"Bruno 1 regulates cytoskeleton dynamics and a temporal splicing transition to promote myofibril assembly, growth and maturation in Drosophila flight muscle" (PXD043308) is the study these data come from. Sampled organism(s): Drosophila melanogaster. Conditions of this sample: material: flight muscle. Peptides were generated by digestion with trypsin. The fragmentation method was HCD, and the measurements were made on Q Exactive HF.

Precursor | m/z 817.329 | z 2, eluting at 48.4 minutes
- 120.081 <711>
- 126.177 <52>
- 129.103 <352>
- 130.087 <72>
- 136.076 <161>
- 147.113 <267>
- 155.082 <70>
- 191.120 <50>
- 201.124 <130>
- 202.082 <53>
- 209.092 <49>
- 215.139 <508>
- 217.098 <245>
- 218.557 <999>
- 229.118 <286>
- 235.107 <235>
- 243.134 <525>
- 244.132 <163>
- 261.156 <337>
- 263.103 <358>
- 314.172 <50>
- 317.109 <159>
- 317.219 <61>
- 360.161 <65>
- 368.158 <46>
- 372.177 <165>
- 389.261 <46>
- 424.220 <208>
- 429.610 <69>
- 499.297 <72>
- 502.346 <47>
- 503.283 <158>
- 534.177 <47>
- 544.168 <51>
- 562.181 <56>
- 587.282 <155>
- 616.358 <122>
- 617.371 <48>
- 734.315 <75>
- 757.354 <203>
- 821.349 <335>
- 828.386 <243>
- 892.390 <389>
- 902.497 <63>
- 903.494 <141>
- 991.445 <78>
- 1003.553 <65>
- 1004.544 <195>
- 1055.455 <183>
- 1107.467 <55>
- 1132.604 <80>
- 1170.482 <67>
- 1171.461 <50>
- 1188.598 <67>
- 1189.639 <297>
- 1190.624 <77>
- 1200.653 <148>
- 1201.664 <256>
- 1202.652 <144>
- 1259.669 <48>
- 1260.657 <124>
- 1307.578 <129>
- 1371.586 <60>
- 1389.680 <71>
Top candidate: FDSNDYASM[Oxidation]YYNK
Confidence in the match: confident, 99%
Mods: oxidation on M9
Calculated mass: 1632.6402 Da
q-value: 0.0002
Protein match: Bent, isoform F (bt, D1YSG0)
Species: Drosophila melanogaster
Measured neutral mass: 1632.643 Da
Annotated peaks: 147.113 is y1 | 261.156 is y2 | 424.220 is y3 | 587.282 is y4 | 734.315 is y5 | 821.349 is y6 | 892.390 is y7 | 1055.455 is y8 | 1170.482 is y9 | 263.103 is b2 | 129.103 is y1-H2O | 130.087 is y1-NH3 | 244.132 is y2-NH3 | 757.354 is y6-CH4SO | 828.386 is y7-CH4SO | 562.181 is b5-NH3 | 235.107 is a2 | 317.109 is internal-DSN | 120.081 is F immonium | 136.076 is Y immonium
Further peaks fit a co-eluting peptide: LEEAGGATSAQIELNK [z=2] - 243.134 is b2 | 372.177 is b3 | 503.283 is y4 | 902.497 is y8 | 1259.669 is y13